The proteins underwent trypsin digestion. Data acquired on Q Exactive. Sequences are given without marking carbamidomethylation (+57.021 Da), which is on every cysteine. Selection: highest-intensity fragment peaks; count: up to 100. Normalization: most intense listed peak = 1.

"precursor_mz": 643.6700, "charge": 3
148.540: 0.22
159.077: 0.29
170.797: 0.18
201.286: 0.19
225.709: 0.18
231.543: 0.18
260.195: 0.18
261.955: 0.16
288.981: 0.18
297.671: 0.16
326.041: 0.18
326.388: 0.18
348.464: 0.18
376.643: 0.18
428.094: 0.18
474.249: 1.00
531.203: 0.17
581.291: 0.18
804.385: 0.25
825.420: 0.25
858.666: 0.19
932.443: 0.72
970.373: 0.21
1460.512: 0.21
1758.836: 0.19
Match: SAVDAVVEILQCGLPMAR (60%)
Neutral mass: 1927.988 Da
Ions assigned: 474.249 -> y4; 932.443 -> y8; 159.077 -> b2; 804.385 -> y7